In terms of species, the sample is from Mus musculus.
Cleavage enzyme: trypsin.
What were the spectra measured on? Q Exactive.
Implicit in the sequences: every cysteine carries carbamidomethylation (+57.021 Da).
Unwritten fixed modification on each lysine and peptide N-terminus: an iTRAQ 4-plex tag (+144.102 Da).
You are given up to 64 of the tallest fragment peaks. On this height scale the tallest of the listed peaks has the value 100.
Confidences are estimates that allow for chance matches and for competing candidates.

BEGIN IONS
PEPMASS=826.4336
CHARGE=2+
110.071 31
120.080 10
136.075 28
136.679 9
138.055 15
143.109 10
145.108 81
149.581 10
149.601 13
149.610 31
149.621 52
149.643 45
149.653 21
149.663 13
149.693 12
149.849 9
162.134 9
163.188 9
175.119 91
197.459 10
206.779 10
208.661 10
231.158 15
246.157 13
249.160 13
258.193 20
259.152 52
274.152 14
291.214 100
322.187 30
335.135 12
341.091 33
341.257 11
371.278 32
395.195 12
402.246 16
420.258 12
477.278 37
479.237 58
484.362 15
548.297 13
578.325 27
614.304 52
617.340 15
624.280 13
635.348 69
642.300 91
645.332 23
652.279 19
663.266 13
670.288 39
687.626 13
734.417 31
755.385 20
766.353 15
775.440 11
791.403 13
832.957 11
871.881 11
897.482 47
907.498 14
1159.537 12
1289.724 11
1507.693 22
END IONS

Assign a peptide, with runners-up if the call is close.
NYGYIYVGTGEK (99%)

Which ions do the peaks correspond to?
{"291.21": "y1", "642.30": "b4", "145.11": "tag ion", "635.35": "y5", "479.24": "b3", "259.15": "b1", "614.30": "a4", "897.48": "y7", "477.28": "y3", "734.42": "y6", "136.08": "imm(Y)", "578.33": "y4", "755.39": "b5", "402.25": "y2-H2O", "231.16": "a1", "617.34": "y5-H2O", "420.26": "y2"}

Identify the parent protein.
Radial spoke head protein 9 homolog (Rsph9, Q9D9V4), residues 257 to 268.

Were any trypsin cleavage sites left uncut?
No.

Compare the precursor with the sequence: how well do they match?
Theoretical m/z = 826.4321, thus error = +1.8 ppm.

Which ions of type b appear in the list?
b1, b3, b4 and b5.